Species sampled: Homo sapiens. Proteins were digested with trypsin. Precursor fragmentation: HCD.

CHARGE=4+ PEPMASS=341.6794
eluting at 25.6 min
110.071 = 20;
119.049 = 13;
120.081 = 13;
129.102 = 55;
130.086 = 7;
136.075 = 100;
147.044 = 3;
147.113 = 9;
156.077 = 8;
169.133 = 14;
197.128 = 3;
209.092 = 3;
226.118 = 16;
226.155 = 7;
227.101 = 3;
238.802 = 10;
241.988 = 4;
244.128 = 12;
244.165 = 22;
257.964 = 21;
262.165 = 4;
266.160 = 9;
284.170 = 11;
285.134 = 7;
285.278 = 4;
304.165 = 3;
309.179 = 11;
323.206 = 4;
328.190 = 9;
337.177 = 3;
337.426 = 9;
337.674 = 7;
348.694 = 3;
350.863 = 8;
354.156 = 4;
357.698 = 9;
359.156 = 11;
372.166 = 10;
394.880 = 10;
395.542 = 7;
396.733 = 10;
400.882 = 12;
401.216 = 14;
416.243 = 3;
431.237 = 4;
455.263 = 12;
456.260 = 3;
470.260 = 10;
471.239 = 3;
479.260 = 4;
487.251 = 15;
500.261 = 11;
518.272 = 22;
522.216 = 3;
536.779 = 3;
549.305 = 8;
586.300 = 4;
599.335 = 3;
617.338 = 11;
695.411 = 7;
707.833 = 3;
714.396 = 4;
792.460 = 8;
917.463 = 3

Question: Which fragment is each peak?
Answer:
ion	m/z
y1	147.113
y2	284.170
y3	431.237
y4	518.272
y5	617.338
y5²⁺	309.179
y6	714.396
y6²⁺	357.698
y6³⁺	238.802
y8²⁺	479.260
y10³⁺	400.882
b4	522.216
y1-H2O	129.102
y1-NH3	130.086
y2-H2O	266.160
y4-H2O	500.261
y5-H2O	599.335
y6-H2O²⁺	348.694
y8-H2O²⁺	470.260
prec-H2O⁴⁺	337.177
prec-NH3⁴⁺	337.426
int(PV-CO)	169.133
int(PV)	197.128
int(KP)	226.155
int(DK)	244.128
int(FH)	285.134
int(SFH-H2O)	354.156
int(DKD)	359.156
int(SFH)	372.166
int(DKDK)	487.251
imm. H	110.071
imm. F	120.081
imm. Y	136.075
prec-NH3⁴⁺ isotope	337.674
y10³⁺ isotope	401.216

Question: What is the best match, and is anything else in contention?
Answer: YDKDKPVSFHK [99%]

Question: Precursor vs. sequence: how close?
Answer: Error in ppm: -3.4 (calculated m/z 341.6806).

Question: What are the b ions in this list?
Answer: b4.

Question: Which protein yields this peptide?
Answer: THAP domain-containing protein 1 (THAP1, Q9NVV9), residues 14 to 24.